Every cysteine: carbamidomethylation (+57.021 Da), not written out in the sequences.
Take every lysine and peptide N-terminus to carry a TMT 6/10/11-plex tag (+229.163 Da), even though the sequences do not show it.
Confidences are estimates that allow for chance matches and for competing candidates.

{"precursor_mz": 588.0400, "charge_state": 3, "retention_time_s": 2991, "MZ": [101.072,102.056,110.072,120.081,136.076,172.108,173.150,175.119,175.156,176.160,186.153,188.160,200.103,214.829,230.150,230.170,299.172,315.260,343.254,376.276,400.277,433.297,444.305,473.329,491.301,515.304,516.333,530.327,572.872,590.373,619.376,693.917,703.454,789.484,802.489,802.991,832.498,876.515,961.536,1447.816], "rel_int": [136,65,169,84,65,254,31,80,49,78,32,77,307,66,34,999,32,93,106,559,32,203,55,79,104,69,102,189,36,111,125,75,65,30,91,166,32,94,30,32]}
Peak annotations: [(376.28, "y_1 +K"), (491.30, "y_2 +D"), (590.37, "y_3 +V"), (703.45, "y_4 +I"), (832.50, "y_5 +E"), (961.54, "y_6 +E"), (343.25, "b_1 +L"), (444.31, "b_2 +T"), (530.33, "b_5(2+) +KEE"), (693.92, "b_8(2+) +IVD"), (315.26, "a_1"), (102.06, "Imm-E"), (230.17, "tag ion")]
Proposed peptide: LTKEEIVDK (prob. 0.99)
Elemental formula: C71[13C]12H143N14[15N]3O23 | Calculated mass: 1761.0856 Da | Error: +7.1 ppm | Bond coverage: 8 of 8 | From protein: Calumenin (Calu, O35887) | Observed mass: 1761.098 Da | Order not shown by the fragments: none

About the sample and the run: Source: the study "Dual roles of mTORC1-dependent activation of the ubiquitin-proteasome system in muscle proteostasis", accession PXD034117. Biological source: Mus musculus. Sample conditions: material: skeletal muscle. The proteins underwent trypsin digestion. Tandem mass spectra were obtained on Q Exactive HF.